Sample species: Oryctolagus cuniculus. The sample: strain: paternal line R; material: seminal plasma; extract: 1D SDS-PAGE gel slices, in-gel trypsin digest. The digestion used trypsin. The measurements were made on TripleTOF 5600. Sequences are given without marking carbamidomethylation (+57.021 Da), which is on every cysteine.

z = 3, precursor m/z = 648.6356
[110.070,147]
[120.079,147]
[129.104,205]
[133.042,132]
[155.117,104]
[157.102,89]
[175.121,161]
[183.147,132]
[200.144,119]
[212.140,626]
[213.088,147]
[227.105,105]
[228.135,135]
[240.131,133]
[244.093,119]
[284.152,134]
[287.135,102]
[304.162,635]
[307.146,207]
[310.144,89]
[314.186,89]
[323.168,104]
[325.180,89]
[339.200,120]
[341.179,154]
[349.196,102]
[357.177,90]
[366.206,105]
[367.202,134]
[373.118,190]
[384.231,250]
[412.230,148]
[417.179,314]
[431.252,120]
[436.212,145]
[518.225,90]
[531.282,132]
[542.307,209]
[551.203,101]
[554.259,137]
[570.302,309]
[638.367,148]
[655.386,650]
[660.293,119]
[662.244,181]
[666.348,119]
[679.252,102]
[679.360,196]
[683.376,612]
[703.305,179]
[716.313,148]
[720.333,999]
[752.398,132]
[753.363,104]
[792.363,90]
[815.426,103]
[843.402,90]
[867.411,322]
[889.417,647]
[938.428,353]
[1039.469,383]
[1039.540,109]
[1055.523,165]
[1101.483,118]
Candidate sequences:
  NLREGICPDPLQDECK (confidence 0.99)
Mods: only the fixed ones
Formula: C79H130N24O29S2
Precursor mass error: -1.4 ppm
Matched intensity: 34%
Cleavages seen: 10 of 15
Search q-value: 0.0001
Fragment annotation:
[110.070,147] <unknown>
[120.079,147] <unknown>
[129.104,205] <unknown>
[133.042,132] <immonium C(cam)>
[155.117,104] <unknown>
[157.102,89] <unknown>
[175.121,161] <unknown>
[183.147,132] <unknown>
[200.144,119] <unknown>
[212.140,626] <unknown>
[213.088,147] <unknown>
[227.105,105] <unknown>
[228.135,135] <b2+>
[240.131,133] <unknown>
[244.093,119] <unknown>
[284.152,134] <unknown>
[287.135,102] <unknown>
[304.162,635] <unknown>
[307.146,207] <y2+>
[310.144,89] <unknown>
[314.186,89] <unknown>
[323.168,104] <unknown>
[325.180,89] <unknown>
[339.200,120] <int PLQ>
[341.179,154] <unknown>
[349.196,102] <unknown>
[357.177,90] <int LQD>
[366.206,105] <unknown>
[367.202,134] <b3-NH3+>
[373.118,190] <int CPD>
[384.231,250] <b3+>
[412.230,148] <unknown>
[417.179,314] <unknown>
[431.252,120] <unknown>
[436.212,145] <unknown>
[518.225,90] <unknown>
[531.282,132] <unknown>
[542.307,209] <unknown>
[551.203,101] <y4+>
[554.259,137] <unknown>
[570.302,309] <b5+>
[638.367,148] <unknown>
[655.386,650] <a6+>
[660.293,119] <unknown>
[662.244,181] <y5-NH3+>
[666.348,119] <b6-NH3+>
[679.252,102] <unknown>
[679.360,196] <unknown>
[683.376,612] <b6+>
[703.305,179] <unknown>
[716.313,148] <y12++>
[720.333,999] <unknown>
[752.398,132] <unknown>
[753.363,104] <unknown>
[792.363,90] <y6+>
[815.426,103] <unknown>
[843.402,90] <b7+>
[867.411,322] <unknown>
[889.417,647] <y7+>
[938.428,353] <unknown>
[1039.469,383] <unknown>
[1039.540,109] <unknown>
[1055.523,165] <unknown>
[1101.483,118] <y9+>